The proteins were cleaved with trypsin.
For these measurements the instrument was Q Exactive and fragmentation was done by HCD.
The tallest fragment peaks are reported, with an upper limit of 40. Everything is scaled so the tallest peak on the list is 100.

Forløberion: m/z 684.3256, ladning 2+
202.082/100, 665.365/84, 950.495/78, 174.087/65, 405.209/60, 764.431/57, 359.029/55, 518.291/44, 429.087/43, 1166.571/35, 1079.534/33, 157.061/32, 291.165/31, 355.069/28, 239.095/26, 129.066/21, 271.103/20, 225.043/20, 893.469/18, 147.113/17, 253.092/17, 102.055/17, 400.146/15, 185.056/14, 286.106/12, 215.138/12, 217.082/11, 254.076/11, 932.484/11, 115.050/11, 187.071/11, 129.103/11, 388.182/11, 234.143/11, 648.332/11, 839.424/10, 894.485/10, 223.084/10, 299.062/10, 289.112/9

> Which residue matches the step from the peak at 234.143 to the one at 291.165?
It works out to 57.022, which fits glycine (G) (residue mass 57.021).

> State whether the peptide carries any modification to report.
The answer is no.

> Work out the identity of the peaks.
147.113,y1
234.143,y2
291.165,y3
405.209,y4
518.291,y5
665.365,y6
764.431,y7
893.469,y8
950.495,y9
1079.534,y10
1166.571,y11
202.082,b2
289.112,b3
129.103,y1-H2O
388.182,y4-NH3
648.332,y6-NH3
932.484,y9-H2O
185.056,b2-NH3
271.103,b3-H2O
400.146,b4-H2O
174.087,a2
187.071,int EG
217.082,int SE
102.055,immonium E

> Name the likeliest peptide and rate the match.
NSSEGEVFLNGSK (99%)